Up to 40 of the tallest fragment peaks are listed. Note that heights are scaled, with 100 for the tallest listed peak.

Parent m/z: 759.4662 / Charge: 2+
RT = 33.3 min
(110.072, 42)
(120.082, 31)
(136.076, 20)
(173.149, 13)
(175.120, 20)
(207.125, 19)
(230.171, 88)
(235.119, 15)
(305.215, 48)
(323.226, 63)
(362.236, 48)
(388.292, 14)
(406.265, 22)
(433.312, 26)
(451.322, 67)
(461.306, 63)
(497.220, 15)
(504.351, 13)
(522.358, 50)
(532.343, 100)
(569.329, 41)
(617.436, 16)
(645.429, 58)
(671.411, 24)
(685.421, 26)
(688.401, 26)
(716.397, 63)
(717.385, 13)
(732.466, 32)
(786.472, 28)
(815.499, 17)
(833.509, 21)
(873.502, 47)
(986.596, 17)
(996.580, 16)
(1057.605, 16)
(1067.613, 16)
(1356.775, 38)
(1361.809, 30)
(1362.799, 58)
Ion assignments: y1 +K[TMTpro] = 451.322 | y2 +A = 522.358 | y3 +Y = 685.421 | y4 +T = 786.472 | y5 +S = 873.502 | y6 +I = 986.596 | b1 +[TMTpro]-G = 362.236 | b2 +V = 461.306 | b3 +A = 532.343 | b4 +I = 645.429 | b5 +S = 732.466 | b6 +T = 833.509 | b7 +Y = 996.580 | b8 +A = 1067.613 | b6-H2O = 815.499 | a2 = 433.312 | a3 = 504.351 | a4 = 617.436 | imm Y = 136.076 | tag ion = 305.215
Possible identities:
1) [TMTpro]-GVAISTYAK[TMTpro]	0.99
Calculated monoisotopic mass: 1516.9110 Da
Mass error: +4.5 ppm
Species: Mus musculus
Precursor neutral mass: 1516.918 Da

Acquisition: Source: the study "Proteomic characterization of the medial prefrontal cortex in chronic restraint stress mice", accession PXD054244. Sample organism: Mus musculus. The sample: material: medial prefrontal cortex. Digestion was done with trypsin. The measurements were made on Orbitrap Fusion Lumos.